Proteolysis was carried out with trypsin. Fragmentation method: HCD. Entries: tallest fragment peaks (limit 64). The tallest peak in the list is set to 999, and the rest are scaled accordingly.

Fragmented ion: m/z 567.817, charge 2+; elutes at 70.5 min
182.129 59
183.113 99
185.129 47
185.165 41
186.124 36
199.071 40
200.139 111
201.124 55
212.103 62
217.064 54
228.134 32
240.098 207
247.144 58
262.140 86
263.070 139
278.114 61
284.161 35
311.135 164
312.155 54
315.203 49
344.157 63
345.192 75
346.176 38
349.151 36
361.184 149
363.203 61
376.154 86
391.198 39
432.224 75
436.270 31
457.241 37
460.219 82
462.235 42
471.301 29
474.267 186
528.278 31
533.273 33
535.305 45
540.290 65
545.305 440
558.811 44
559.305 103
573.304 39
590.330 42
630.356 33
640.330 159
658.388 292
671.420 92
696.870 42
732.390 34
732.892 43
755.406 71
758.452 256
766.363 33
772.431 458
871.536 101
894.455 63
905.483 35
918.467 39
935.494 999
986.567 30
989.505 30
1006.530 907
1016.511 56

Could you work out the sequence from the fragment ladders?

Precursor m/z = 567.817, charge = 2+, neutral mass = 1133.619 Da.

From the C-terminus, the y series, with water plus one proton (19.018) as its origin:
y? 361.184: +342.166 = possibly R + W
y? 474.267: +113.083 = L/I
y? 545.305: +71.038 = A
y? 658.388: +113.083 = L/I
y? 772.431: +114.043 = N
y? 935.494: +163.063 = Y
y? 1006.530: +71.036 = A
What is left from the last y ion to MH+: 128.10 = K

Take a proton (1.007) as the start and read the b series from the N-terminus:
b2 200.139: +199.132 = possibly A + K
b3 363.203: +163.064 = Y
b5 590.330: +227.127 = possibly A + R, or L/I + N, or Q + V

What the steps support is KAYNLAL{342.166}; they leave the rest open. Each L may be isoleucine.

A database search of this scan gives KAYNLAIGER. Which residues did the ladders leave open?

Gap 342.166 -> GER (342.165)
Calculated mass 1133.619 Da; observed 1133.619 Da.

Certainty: 0.99
Ions assigned: b2-H2O = 182.129; b2-NH3 = 183.113; internal-LA = 185.129; b2 = 200.139; internal-NL = 228.134; internal-YN = 278.114; y3-NH3 = 344.157; b3-H2O = 345.192; b3-NH3 = 346.176; internal-AYN = 349.151; y3 = 361.184; b3 = 363.203; internal-YNL = 391.198; y4-NH3 = 457.241; b4-NH3 = 460.219; internal-AYNL = 462.235; y4 = 474.267; y5-NH3 = 528.278; y5 = 545.305; prec-H2O²⁺ = 558.811; prec-NH3²⁺ = 559.305; b5-NH3 = 573.304; b5 = 590.330; y6 = 658.388; y7-NH3 = 755.406; y7 = 772.431; y8-NH3 = 918.467; y8 = 935.494; y9-NH3 = 989.505; y9 = 1006.530
Probable second peptide in the scan: M[+15.9949]DLSSLRPAK (2+), giving b2 = 263.070; y3 = 315.203; b3 = 376.154; y4 = 471.301; y6 = 671.420; y7 = 758.452; y8 = 871.536; y9 = 986.567